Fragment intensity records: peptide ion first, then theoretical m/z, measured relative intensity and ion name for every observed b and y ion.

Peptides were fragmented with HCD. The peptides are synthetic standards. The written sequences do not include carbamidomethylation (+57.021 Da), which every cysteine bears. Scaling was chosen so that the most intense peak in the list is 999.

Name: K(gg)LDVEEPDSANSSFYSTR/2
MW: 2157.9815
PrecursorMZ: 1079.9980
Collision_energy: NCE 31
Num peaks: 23
175.119 50 y1
276.167 20 y2
356.229 130 b2
363.199 90 y3
471.256 200 b3
526.262 90 y4
570.325 190 b4
666.297 30 y12++
673.330 40 y5
699.367 150 b5
760.362 80 y6
828.410 290 b6
847.394 60 y7
961.437 100 y8
1032.474 90 y9
1119.506 270 y10
1234.533 60 y11
1331.586 999 y12
1460.629 280 y13
1589.671 260 y14
1688.740 90 y15
1803.767 150 y16
1916.851 20 y17

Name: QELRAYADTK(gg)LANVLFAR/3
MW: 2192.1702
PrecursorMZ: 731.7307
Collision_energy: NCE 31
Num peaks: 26
175.119 100 y1
246.156 60 y2
258.108 30 b2
393.224 180 y3
506.309 330 y4
527.294 30 b4
573.343 70 y9++
598.331 30 b5
605.377 190 y5
623.867 70 y10++
645.826 70 b10++
681.380 30 y11++
702.367 70 b11++
719.420 539 y6
737.886 90 b12++
761.394 100 b6
790.457 999 y7
794.908 20 b13++
832.431 120 b7
844.442 50 b14++
903.541 699 y8
947.458 330 b8
968.542 70 y16++
1048.506 270 b9
1145.679 40 y9
1290.644 30 b10

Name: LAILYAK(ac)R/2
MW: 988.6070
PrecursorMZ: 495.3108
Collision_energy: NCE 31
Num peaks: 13
175.119 80 y1
185.128 410 b2
290.166 20 y4++
298.213 250 b3
345.224 40 y2
346.708 20 y5++
403.250 10 y6++
411.297 30 b4
416.262 220 y3
579.325 999 y4
692.409 899 y5
805.493 430 y6
876.530 190 y7

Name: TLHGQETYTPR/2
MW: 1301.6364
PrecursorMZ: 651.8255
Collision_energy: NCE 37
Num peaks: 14
175.119 80 y1
215.139 20 b2
272.172 110 y2
352.198 210 b3
373.219 40 y3
409.219 30 b4
537.278 30 b5
544.760 450 y9++
637.330 170 y5
766.373 150 y6
767.368 50 b7
894.432 220 y7
951.453 999 y8
1088.512 170 y9

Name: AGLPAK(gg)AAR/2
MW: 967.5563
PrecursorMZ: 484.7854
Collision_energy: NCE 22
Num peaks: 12
175.119 20 y1
242.150 90 b3
246.156 10 y2
317.193 20 y3
364.214 999 y6++
420.756 100 y7++
449.267 20 y8++
559.331 20 y4
630.368 30 y5
652.378 10 b6
727.421 370 y6
794.452 10 b8

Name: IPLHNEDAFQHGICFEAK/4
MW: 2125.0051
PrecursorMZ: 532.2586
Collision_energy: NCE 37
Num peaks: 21
147.113 559 y1
211.144 140 b2
218.150 849 y2
347.193 120 y3
481.232 370 y8++
494.261 180 y4
601.602 280 y15+++
618.795 40 y10++
639.297 40 y16+++
654.292 549 y5
671.648 40 y17+++
680.326 200 b12++
711.827 170 y12++
767.376 160 y6
776.348 120 y13++
824.397 999 y7
833.370 300 y14++
901.899 130 y15++
961.456 529 y8
1236.583 30 y10
1307.620 40 y11

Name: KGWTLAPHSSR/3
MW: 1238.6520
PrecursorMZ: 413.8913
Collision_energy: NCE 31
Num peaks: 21
175.119 70 y1
186.124 30 b2
243.625 250 y4++
262.151 50 y2
292.151 480 y5++
327.670 100 y6++
349.183 440 y3
372.203 30 b3
384.212 20 y7++
434.735 60 y8++
473.251 90 b4
486.242 390 y4
527.775 10 y9++
556.286 30 y10++
583.295 999 y5
586.335 120 b5
654.332 370 y6
657.372 140 b6
754.425 20 b7
767.416 220 y7
868.464 230 y8

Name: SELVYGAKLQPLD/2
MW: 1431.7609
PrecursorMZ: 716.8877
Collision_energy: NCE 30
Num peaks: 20
217.082 789 b2
247.129 80 y2
330.166 999 b3
344.182 539 y3
429.234 220 b4
472.240 60 y4
481.271 20 b9++
585.324 10 y5
592.298 30 b5
593.827 20 b11++
713.419 60 y6
720.356 40 b7
784.456 50 y7
841.478 260 y8
848.451 10 b8
961.535 60 b9
1004.541 370 y9
1089.594 210 b10
1103.609 90 y10
1216.694 20 y11

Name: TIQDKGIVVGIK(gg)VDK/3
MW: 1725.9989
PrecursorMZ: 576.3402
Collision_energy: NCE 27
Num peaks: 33
147.113 70 y1
215.139 250 b2
262.140 80 y2
343.198 40 b3
358.719 70 y5++
361.208 120 y3
378.716 40 b7++
387.229 130 y6++
428.250 120 b8++
436.764 270 y7++
458.225 20 b4
477.785 20 b9++
486.298 50 y8++
506.295 40 b10++
586.320 30 b5
603.346 300 y4
635.398 50 y11++
643.341 110 b6
683.906 20 b12++
692.912 100 y12++
716.430 170 y5
756.425 430 b7
756.941 789 y13++
773.452 999 y6
790.954 20 b14++
813.483 40 y14++
855.493 529 b8
872.520 440 y7
954.562 60 b9
971.588 100 y8
1011.583 70 b10
1124.667 30 b11
1141.694 40 y10

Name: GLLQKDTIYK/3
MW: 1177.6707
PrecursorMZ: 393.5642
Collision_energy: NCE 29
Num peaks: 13
147.113 823 y1
171.113 458 b2
310.176 787 y2
384.219 94 y6++
423.260 165 y3
448.248 118 y7++
504.790 564 y8++
524.308 259 y4
639.335 494 y5
655.377 24 b6
756.425 35 b7
767.430 999 y6
895.488 141 y7

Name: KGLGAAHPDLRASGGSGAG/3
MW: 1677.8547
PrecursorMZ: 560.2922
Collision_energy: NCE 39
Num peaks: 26
147.076 440 y2
186.124 120 b2
204.098 70 y3
299.208 70 b3
318.185 90 b7++
356.229 40 b4
424.225 50 b9++
427.266 120 b5
498.303 529 b6
522.757 70 y12++
591.286 120 y13++
635.362 599 b7
637.852 30 b13++
662.324 60 y15++
690.834 70 y16++
694.873 110 b15++
719.343 160 y9
747.376 70 y17++
766.900 619 b17++
775.887 200 y18++
802.419 50 b18++
832.427 909 y10
847.442 120 b9
947.454 180 y11
1044.507 999 y12
1181.566 100 y13

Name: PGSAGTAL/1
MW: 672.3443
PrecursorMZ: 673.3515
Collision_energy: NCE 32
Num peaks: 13
132.102 32 y1
155.081 365 b2
203.139 159 y2
242.114 872 b3
304.187 63 y3
313.151 999 b4
361.208 63 y4
370.172 682 b5
432.245 111 y5
471.220 571 b6
519.277 79 y6
542.257 793 b7
576.299 95 y7